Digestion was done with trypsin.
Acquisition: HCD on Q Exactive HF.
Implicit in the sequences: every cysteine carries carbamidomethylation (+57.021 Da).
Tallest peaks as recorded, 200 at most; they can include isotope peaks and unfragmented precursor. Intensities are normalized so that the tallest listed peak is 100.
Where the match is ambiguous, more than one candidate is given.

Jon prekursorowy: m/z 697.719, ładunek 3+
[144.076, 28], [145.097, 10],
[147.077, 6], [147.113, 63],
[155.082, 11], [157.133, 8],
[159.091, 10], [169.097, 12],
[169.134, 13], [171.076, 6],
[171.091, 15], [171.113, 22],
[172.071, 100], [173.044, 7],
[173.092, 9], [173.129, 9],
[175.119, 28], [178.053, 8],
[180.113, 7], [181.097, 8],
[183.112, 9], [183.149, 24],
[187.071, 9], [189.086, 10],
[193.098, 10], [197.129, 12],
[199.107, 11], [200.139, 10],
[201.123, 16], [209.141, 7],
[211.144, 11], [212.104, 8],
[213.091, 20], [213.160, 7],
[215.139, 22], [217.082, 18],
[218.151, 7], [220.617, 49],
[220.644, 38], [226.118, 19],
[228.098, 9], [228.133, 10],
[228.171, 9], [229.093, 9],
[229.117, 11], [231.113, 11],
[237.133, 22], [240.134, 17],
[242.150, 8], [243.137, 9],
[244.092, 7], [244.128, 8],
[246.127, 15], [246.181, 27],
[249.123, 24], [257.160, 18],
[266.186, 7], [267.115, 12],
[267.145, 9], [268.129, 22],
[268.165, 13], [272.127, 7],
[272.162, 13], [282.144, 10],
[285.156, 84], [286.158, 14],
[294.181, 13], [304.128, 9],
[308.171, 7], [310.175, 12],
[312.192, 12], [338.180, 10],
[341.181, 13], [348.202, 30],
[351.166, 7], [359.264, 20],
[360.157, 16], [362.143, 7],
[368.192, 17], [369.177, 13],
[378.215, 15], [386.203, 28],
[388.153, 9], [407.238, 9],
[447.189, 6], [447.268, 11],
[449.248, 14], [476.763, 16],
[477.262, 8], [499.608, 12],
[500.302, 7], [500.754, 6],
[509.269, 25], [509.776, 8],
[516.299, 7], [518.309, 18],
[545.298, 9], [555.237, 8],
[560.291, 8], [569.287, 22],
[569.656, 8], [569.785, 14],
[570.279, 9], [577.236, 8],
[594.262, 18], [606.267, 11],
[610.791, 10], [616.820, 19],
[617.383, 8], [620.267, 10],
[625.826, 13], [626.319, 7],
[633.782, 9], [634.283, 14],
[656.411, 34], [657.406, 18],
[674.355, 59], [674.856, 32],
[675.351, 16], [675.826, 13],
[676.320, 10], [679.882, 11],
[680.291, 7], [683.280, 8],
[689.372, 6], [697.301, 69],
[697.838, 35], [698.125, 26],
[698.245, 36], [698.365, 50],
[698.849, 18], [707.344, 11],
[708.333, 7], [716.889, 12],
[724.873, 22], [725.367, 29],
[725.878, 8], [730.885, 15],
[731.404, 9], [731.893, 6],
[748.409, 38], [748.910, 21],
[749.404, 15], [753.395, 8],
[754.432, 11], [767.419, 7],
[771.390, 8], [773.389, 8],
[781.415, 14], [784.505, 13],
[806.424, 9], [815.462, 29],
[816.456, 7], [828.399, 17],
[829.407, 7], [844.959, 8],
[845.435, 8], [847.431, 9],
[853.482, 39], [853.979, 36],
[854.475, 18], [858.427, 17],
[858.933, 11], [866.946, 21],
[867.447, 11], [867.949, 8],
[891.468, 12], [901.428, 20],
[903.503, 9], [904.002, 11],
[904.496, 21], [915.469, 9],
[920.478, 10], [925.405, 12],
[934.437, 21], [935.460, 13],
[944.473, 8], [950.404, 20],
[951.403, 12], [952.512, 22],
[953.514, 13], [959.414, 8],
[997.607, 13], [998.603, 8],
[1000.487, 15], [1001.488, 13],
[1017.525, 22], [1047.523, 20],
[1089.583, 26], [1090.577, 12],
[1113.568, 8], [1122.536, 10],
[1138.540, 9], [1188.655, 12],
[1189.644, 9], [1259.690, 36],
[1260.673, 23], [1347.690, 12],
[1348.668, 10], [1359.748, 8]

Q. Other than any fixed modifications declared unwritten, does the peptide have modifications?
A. No modifications to list.

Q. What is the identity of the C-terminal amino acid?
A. K = lysine.

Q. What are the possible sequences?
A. NGLTPLHVAVHHNNLDIVK
Match confidence: 0.99

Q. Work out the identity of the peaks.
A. 144.08 is a2 | 147.11 is y1 | 172.07 is b2 | 228.17 is y2-H2O | 246.18 is y2 | 257.16 is a3 | 267.15 is b3-H2O | 268.13 is b3-NH3 | 272.16 is internal-GLT | 285.16 is b3 | 286.16 is b3 isotope | 294.18 is internal-LTP-H2O | 308.17 is internal-HVA | 312.19 is internal-LTP | 348.20 is internal-PLH | 359.26 is y3 | 368.19 is b4-H2O | 369.18 is b4-NH3 | 386.20 is b4 | 407.24 is internal-HVAV | 447.27 is internal-PLHV | 449.25 is internal-TPLH | 476.76 is y8++ | 477.26 is y8++ isotope | 518.31 is internal-PLHVA | 545.30 is y9++ | 679.88 is y12++ | 748.41 is y13++ | 748.91 is y13++ isotope | 815.46 is y7 | 844.96 is y15-NH3++ | 853.48 is y15++ | 853.98 is y15++ isotope | 854.48 is y15++ 2nd isotope | 858.43 is b16-NH3++ | 858.93 is b16-NH3++ isotope | 866.95 is b16++ | 867.45 is b16++ isotope | 867.95 is b16++ 2nd isotope | 903.50 is b9 | 952.51 is y8 | 953.51 is y8 isotope | 1089.58 is y9 | 1090.58 is y9 isotope | 1188.66 is y10 | 1259.69 is y11

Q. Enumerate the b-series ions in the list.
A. b2, b3, b4, b9 and b16.

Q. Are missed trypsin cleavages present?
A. The peptide contains none.

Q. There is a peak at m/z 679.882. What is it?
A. Peak at m/z 679.882, assigned y12++: the last 12 residues (VAVHHNNLDIVK), charge 2+.

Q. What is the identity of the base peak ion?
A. m/z 172.071 is b2: the first 2 residues (NG), charge 1+.